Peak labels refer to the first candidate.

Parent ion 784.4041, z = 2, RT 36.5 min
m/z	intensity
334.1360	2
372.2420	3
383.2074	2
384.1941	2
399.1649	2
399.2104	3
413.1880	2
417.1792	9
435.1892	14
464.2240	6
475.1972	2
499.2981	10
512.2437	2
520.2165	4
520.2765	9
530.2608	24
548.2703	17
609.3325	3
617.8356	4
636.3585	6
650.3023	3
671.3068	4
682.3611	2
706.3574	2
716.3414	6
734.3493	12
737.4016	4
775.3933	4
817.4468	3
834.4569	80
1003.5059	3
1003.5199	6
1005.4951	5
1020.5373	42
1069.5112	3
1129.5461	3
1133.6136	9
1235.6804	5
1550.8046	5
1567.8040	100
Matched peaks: 499.30: y(5), 636.36: y(6), 737.40: y(7), 834.46: y(8), 1020.54: y(9), 1133.61: y(10), 617.84: y(11)++, 682.36: y(12)++, 334.14: b(3), 435.19: b(4), 548.27: b(5), 734.35: b(6), 1069.51: b(9), 1003.51: y(9)-NH3, 609.33: y(11)-NH3++, 417.18: b(4)-H2O, 530.26: b(5)-H2O, 716.34: b(6)-H2O, 520.28: a(5), 706.36: a(6), 775.39: p-H2O++, 1567.80: p, 464.22: internal PTHGA
Peptide: GFETLWPTHGAPVR
Probability correct: 0.99
Mods: none
Formula: C73H106N20O19
Calculated monoisotopic mass: 1566.7943 Da
Precursor error: -0.4 ppm
Explained intensity: 87%
Bond coverage: 8 of 13
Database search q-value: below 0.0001
Protein match: Hydroxyacylglutathione hydrolase (CCNA_00971, A0A0H3C530)
Protein positions: 202-215
Observed mass: 1566.794 Da

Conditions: The sample is from Caulobacter vibrioides NA1000. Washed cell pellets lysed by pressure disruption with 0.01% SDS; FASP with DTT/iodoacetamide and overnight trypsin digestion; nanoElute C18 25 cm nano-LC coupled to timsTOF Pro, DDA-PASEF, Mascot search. The sample: strain: NA1000; material: whole cells. Enzyme: trypsin. Instrument = timsTOF Pro.